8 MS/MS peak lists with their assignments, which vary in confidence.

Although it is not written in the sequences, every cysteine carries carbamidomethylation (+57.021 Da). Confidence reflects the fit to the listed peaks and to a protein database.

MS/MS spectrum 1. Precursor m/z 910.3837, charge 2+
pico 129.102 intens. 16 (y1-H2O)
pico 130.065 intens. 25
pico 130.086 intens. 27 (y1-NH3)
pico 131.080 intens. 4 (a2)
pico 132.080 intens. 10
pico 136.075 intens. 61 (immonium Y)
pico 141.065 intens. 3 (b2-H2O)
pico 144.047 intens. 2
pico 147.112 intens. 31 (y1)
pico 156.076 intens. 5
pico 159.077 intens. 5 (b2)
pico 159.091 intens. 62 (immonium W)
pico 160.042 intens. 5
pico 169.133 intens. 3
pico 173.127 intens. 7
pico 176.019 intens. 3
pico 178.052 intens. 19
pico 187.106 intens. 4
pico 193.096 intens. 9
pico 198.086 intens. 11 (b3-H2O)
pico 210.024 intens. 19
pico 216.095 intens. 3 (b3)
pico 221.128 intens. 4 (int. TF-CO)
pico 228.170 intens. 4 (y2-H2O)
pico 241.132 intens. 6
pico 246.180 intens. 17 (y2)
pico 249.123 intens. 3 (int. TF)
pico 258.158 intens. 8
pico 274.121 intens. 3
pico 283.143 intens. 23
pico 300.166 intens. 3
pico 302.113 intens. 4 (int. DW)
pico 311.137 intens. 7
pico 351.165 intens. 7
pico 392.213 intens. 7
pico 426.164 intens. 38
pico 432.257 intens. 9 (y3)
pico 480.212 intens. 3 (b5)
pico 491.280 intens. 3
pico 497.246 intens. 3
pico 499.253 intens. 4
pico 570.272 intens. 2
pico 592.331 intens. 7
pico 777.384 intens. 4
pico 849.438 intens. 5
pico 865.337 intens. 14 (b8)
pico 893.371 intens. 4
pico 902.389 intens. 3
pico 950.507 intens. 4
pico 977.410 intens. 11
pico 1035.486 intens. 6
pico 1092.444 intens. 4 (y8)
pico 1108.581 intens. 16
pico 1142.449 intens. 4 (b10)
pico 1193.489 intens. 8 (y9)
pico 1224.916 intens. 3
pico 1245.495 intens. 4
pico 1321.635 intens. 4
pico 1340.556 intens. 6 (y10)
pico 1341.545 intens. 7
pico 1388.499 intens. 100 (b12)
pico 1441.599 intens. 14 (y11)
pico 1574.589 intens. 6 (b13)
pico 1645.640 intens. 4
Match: ASGYTFTDYNMDWVK plus a sodium ion in place of a proton (+21.982 Da), site not determined (highly likely)

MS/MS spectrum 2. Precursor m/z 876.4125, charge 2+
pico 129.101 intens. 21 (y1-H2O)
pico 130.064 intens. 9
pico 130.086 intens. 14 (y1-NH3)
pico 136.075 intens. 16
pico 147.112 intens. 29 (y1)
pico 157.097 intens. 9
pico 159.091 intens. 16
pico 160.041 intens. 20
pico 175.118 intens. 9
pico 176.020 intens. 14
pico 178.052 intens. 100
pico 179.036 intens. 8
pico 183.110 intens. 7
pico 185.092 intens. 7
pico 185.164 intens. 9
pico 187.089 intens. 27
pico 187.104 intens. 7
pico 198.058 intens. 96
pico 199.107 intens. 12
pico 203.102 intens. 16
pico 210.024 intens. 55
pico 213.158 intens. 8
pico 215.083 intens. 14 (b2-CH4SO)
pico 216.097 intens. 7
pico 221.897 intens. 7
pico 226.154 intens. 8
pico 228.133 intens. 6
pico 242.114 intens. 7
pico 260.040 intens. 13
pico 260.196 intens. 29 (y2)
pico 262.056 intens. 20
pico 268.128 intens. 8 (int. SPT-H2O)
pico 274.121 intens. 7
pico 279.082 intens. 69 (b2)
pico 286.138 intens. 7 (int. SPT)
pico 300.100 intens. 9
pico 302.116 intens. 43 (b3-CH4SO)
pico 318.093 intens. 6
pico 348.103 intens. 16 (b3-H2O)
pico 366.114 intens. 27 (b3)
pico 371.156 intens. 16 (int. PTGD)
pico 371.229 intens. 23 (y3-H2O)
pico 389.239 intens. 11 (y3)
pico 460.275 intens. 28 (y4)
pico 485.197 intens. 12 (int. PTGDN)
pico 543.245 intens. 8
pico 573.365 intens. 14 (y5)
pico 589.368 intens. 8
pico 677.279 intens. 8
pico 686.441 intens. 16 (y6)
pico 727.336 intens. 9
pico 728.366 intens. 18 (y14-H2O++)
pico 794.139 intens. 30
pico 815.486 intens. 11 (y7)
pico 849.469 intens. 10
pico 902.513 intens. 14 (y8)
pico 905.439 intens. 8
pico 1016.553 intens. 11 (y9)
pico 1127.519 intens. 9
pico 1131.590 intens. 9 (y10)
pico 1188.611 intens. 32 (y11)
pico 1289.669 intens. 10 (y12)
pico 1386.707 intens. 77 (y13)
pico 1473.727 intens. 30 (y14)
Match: MM(ox)SPTGDNSELLAEIK (highly likely) or M(ox)MSPTGDNSELLAEIK (less likely)

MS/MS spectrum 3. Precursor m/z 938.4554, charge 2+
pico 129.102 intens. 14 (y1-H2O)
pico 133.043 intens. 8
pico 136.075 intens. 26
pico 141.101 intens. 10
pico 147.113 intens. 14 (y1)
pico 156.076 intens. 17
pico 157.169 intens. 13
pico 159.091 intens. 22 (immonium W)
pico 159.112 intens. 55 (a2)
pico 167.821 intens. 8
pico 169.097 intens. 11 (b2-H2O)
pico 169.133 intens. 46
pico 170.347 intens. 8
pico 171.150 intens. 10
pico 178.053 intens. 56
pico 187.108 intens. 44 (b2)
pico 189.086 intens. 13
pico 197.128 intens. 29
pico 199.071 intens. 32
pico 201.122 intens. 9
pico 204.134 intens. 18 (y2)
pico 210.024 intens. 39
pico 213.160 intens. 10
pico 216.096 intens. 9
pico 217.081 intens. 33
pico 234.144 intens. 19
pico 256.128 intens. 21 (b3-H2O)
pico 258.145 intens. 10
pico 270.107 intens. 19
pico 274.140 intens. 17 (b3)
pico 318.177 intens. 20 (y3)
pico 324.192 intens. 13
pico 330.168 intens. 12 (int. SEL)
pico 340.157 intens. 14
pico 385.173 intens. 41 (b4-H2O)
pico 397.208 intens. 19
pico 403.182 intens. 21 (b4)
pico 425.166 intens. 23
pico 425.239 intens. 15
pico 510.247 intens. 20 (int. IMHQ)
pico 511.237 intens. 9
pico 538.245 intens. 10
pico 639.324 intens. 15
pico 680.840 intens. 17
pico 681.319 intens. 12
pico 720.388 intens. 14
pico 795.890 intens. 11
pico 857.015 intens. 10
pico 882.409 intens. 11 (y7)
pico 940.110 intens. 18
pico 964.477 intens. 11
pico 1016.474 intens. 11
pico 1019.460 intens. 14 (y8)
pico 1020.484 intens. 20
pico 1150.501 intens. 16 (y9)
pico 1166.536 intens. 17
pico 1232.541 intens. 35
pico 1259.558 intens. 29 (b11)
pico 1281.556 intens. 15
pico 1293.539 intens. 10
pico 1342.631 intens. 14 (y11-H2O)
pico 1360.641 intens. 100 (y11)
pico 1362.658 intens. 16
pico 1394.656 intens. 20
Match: SVSELPIMHQDWLNGK and a sodium ion in place of a proton (+21.982 Da), position not fixed by the fragments (highly likely)

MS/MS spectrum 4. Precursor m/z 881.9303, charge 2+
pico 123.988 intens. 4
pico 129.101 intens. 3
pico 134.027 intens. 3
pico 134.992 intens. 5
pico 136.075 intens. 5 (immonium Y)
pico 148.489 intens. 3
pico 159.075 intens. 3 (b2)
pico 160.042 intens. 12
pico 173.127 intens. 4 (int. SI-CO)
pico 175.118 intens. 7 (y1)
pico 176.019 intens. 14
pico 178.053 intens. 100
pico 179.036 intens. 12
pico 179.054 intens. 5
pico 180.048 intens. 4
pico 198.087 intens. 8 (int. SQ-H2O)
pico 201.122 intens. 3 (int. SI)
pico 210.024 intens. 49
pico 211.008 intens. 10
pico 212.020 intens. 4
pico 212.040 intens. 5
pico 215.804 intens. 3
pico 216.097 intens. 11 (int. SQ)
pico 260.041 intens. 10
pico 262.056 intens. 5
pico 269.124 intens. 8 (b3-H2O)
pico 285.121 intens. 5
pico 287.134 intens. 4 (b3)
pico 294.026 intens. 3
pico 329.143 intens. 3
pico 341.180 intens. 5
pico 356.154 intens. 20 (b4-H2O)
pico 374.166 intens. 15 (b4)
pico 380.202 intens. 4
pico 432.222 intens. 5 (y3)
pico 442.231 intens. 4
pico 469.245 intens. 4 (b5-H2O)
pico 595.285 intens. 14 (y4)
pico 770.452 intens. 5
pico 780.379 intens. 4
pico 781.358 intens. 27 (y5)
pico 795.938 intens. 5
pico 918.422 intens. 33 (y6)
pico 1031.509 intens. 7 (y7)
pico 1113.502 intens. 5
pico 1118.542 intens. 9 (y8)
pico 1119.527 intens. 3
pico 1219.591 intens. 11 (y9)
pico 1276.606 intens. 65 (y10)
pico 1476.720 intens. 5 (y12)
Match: ASQSIGTSIHWYQQ(deam)R (about even) or ASQSIGTSIHWYQ(deam)QR (about even)

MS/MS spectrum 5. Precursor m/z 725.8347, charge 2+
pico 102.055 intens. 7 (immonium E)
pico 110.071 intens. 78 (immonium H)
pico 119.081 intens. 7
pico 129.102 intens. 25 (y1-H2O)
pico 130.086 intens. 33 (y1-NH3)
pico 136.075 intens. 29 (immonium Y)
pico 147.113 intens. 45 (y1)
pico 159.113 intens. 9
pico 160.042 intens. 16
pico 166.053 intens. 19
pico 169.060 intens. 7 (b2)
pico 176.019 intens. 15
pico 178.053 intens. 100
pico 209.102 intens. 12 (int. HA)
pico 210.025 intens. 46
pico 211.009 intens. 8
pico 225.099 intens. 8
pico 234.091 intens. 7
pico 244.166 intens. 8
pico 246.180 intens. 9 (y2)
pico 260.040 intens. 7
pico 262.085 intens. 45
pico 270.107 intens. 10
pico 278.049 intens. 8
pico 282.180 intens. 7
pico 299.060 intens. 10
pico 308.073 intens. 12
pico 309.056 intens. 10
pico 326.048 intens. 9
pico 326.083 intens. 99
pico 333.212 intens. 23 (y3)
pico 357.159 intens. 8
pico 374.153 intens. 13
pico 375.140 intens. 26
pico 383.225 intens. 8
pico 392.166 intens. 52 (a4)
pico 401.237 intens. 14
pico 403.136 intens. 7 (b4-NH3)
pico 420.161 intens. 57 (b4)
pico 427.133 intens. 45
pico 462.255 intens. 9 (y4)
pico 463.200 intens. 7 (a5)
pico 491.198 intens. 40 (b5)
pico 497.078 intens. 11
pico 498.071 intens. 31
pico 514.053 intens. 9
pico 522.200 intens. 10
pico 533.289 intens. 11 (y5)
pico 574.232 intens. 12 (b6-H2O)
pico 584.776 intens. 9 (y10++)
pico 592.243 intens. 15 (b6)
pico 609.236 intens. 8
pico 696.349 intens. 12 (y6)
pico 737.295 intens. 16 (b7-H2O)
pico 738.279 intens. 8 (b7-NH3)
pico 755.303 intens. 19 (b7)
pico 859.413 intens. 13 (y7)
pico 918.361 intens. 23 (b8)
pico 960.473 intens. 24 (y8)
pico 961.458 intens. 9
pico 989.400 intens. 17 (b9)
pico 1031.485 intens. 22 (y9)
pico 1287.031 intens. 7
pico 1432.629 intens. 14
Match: AN(-nh3)NHATYYAESVK (about even) or ANN(-nh3)HATYYAESVK (less likely)

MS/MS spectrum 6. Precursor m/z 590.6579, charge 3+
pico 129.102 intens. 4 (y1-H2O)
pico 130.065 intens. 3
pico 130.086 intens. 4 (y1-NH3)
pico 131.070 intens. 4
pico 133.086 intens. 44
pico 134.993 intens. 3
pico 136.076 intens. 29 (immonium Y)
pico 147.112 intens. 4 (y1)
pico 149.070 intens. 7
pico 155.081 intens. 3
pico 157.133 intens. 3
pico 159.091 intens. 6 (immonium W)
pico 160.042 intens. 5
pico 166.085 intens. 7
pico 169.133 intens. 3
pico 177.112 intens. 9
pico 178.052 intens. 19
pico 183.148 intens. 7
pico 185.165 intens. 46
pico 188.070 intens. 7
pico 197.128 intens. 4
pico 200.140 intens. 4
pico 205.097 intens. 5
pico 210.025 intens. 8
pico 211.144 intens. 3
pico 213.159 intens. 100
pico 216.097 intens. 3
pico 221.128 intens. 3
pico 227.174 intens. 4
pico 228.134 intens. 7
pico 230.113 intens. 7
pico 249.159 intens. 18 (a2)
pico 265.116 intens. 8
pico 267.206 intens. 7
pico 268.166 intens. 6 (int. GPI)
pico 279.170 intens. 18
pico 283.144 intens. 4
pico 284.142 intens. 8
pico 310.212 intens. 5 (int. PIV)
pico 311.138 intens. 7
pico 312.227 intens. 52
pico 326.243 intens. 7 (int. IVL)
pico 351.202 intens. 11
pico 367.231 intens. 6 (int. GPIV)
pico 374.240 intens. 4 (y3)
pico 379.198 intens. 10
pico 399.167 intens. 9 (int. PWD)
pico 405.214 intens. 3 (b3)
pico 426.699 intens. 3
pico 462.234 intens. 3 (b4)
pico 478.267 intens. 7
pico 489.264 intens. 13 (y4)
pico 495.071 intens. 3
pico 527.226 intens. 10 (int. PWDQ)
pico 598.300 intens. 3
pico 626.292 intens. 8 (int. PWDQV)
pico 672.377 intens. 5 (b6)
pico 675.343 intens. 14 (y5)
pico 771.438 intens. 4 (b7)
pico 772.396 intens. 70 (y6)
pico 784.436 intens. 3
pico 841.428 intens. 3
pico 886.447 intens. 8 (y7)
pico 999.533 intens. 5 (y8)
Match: LYQGPIVLNPWDQVK (almost certain)

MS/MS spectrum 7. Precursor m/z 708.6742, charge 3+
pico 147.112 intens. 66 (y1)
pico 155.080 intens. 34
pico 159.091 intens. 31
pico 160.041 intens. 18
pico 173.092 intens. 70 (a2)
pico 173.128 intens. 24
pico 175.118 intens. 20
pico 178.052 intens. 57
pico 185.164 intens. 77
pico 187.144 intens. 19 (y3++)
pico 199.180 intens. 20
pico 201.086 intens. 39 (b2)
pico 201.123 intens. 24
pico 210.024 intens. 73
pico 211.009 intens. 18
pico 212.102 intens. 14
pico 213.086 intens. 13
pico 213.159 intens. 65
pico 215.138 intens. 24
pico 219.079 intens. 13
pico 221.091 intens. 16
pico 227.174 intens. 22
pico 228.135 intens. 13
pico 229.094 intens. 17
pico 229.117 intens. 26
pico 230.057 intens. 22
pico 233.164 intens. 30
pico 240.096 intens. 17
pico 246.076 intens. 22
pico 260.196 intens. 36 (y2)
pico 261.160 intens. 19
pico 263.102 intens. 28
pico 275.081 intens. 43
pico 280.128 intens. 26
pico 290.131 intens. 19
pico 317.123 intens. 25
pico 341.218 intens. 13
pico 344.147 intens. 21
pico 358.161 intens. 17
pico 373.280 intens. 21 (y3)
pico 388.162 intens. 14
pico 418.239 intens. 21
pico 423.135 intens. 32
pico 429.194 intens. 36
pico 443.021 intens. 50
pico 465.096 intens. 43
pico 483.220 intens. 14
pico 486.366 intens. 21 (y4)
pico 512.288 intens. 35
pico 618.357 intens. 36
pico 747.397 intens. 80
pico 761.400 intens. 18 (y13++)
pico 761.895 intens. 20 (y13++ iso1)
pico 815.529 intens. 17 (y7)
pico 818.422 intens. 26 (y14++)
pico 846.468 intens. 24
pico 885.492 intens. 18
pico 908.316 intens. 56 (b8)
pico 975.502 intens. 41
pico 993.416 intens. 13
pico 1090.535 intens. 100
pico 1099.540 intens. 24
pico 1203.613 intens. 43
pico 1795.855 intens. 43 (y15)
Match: AEQCNPGELCQETVLLIK plus a sodium ion in place of a proton (+21.982 Da), site not determined (highly likely)

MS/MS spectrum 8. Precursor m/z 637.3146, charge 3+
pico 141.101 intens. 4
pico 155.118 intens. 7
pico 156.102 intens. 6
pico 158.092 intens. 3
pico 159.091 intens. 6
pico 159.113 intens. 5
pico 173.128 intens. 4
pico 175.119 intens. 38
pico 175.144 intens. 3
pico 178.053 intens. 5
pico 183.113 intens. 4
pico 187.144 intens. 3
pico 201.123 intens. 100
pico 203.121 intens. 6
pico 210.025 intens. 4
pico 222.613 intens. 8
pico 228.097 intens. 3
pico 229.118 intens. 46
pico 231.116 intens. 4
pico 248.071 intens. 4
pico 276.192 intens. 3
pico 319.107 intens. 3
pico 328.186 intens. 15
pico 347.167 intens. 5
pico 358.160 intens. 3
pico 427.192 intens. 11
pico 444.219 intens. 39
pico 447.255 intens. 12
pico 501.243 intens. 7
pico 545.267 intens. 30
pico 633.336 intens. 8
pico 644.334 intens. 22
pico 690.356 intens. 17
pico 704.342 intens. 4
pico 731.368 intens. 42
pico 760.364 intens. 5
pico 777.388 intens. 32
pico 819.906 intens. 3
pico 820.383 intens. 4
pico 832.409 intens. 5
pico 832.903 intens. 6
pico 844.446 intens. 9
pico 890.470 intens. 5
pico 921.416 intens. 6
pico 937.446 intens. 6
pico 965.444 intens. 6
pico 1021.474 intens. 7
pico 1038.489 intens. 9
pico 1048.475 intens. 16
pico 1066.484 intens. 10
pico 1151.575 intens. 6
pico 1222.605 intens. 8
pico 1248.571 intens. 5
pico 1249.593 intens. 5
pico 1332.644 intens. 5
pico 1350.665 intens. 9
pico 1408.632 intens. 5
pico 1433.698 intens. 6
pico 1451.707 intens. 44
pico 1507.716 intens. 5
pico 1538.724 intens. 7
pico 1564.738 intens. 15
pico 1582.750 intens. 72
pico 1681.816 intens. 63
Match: unidentified

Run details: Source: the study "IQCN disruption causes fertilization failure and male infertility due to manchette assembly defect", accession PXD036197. The material is from Mus musculus. The study examines how loss of the IQ-motif protein IQCN causes sperm head defects and fertilization failure. Calmodulin was immunoprecipitated from testes of wild-type and Iqcn knockout mice (two per group) and co-precipitated proteins were quantified label-free by LC-MS to find calmodulin-binding proteins altered by IQCN loss. Protein digestion was performed with trypsin. The peptides were measured on Q Exactive HF. The peak lists were processed by MaxQuant, which moves fragments of known charge to their 1+ m/z.